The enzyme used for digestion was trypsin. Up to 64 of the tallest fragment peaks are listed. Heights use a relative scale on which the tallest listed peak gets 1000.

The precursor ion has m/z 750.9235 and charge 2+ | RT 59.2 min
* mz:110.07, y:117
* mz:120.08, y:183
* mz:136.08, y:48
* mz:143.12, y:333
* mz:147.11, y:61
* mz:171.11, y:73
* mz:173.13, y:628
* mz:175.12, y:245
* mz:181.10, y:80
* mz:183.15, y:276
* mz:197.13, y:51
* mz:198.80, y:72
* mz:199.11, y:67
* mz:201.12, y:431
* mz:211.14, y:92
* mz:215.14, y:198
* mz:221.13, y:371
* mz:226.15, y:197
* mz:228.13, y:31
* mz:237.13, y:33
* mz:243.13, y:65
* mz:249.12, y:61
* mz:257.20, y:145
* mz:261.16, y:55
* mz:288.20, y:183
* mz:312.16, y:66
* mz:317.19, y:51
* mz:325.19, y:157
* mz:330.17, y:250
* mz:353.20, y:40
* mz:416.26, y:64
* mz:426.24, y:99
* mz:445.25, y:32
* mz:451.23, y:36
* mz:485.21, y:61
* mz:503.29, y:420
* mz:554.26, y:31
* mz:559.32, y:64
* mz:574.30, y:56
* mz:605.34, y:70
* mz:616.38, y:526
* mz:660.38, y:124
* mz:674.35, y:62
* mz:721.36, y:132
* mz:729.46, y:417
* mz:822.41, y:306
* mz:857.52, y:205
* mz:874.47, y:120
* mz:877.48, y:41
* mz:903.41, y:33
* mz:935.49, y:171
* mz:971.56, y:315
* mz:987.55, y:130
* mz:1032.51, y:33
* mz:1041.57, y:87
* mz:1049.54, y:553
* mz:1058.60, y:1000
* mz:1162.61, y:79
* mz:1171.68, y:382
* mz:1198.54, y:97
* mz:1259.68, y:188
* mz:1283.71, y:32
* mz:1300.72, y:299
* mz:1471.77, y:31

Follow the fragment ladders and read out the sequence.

Precursor at m/z 750.9235 and 2+, hence neutral mass 1499.832 Da.

The y ions, taken from the C-terminus, build up from water plus a proton (19.018):
y1 175.12: +156.10 = R
y2 288.20: +113.08 = L/I
y3 416.26: +128.06 = Q
y4 503.29: +87.03 = S
y5 616.38: +113.09 = L/I
y6 729.46: +113.08 = L/I
y7 857.52: +128.06 = Q
y8 971.56: +114.04 = N
y9 1058.60: +87.04 = S
y10 1171.68: +113.08 = L/I
y11 1300.72: +129.04 = E
From: last y ion; to: whole peptide (MH+); difference: 200.12 = a gap consistent with L/I + S, or T + V

b ladder (N-terminus first), start = proton (1.007):
b2 201.12: +200.11 = a gap consistent with L/I + S, or T + V
b3 330.17: +129.05 = E

These steps get as far as (200.11 Da)ELSNQLLSQLR, leaving the gaps open. Any L could be I.

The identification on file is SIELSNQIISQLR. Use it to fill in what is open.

SI accounts for the 200.11 gap (calc. 200.116).
The whole peptide comes to 1499.831 Da, against 1499.832 measured.

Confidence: confident
Labelled peaks:
173.13 → a2
175.12 → y1
201.12 → b2
288.20 → y2
312.16 → b3-H2O
330.17 → b3
416.26 → y3
503.29 → y4
616.38 → y5
729.46 → y6
857.52 → y7
971.56 → y8
1041.57 → y9-NH3
1058.60 → y9
1171.68 → y10
1283.71 → y11-NH3
1300.72 → y11
Likely co-fragmented peptide: EIPINLTFEQAAR (2+), giving b2 243.13, y3 317.19, y4 445.25, y5 574.30, y6 721.36, y7 822.41, y8 935.49, y9 1049.54, y10 1162.61, y11 1259.68